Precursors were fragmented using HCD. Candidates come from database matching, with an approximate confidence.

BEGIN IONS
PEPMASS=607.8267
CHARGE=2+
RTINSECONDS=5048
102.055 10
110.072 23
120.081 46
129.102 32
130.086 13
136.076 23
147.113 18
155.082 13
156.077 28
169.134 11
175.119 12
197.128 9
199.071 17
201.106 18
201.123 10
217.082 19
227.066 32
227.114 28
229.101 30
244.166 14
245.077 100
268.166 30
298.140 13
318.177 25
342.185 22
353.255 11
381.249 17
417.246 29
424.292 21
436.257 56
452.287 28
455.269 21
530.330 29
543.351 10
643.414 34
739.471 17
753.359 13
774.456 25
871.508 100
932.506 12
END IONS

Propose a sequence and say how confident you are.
{"EDVPMILVGNK": "99%"}

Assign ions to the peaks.
102.055 -> a1, 129.102 -> y1-H2O, 130.086 -> y1-NH3, 147.113 -> y1, 169.134 -> VP-CO internal, 197.128 -> VP internal, 201.106 -> PM-CO internal, 217.082 -> a2, 227.066 -> b2-H2O, 229.101 -> PM internal, 245.077 -> b2, 318.177 -> y3, 342.185 -> PMI internal, 417.246 -> y4, 436.257 -> y8++, 455.269 -> PMIL internal, 530.330 -> y5, 643.414 -> y6, 774.456 -> y7, 871.508 -> y8

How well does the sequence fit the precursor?
Expected m/z 607.8261; deviation +1.0 ppm.

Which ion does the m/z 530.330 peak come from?
m/z 530.330 is labelled y5, which refers to the last 5 residues (LVGNK), charge 1+.

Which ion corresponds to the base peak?
Ion: b2. m/z: 245.077. Corresponds to the first 2 residues (ED), charge 1+.